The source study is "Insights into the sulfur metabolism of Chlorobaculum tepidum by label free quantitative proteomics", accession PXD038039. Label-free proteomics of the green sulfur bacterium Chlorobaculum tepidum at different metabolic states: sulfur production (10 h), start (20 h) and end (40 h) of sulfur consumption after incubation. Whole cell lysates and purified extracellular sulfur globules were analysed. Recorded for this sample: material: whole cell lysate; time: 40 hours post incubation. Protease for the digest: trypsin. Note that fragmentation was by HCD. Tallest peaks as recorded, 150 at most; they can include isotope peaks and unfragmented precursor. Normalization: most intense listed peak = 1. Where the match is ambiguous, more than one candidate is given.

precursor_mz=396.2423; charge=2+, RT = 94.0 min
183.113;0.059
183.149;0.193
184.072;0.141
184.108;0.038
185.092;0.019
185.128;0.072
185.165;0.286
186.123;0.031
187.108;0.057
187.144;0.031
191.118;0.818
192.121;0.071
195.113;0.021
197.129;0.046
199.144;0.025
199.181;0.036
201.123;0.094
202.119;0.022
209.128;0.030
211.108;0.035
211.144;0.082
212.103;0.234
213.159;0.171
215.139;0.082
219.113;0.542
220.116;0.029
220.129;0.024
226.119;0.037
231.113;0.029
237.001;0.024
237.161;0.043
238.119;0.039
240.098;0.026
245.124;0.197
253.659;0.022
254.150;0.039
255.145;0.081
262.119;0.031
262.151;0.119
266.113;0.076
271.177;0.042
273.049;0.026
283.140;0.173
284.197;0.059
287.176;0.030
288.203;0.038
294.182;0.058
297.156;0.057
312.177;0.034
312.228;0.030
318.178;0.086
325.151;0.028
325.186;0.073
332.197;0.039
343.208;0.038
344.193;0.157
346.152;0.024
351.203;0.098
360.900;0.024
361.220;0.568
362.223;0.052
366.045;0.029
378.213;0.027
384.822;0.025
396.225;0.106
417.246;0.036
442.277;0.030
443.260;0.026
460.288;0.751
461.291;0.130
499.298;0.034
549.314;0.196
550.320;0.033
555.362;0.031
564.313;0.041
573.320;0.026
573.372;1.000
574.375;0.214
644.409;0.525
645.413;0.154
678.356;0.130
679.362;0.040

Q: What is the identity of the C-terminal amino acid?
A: Arginine (R).

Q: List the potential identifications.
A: FALVVSR (99%)

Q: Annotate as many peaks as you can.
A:
185.128	AL internal
185.165	LV-CO internal
187.108	VS internal
191.118	a2
192.121	a2+i
199.144	VV internal
213.159	LV internal
219.113	b2
220.116	b2+i
245.124	y2-NH3
262.151	y2
284.197	ALV internal
312.228	LVV internal
332.197	b3
343.208	y3-H2O
344.193	y3-NH3
361.220	y3
362.223	y3+i
442.277	y4-H2O
443.260	y4-NH3
460.288	y4
461.291	y4+i
555.362	y5-H2O
573.372	y5
574.375	y5+i
644.409	y6
645.413	y6+i

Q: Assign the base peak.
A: The signal at m/z 573.372 corresponds to y5, namely the last 5 residues (LVVSR), charge 1+.

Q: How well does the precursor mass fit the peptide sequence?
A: Calculated m/z 396.2423 implies an error of -0.1 ppm.

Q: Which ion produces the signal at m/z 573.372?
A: For m/z 573.372, the assignment is y5: the last 5 residues (LVVSR), charge 1+.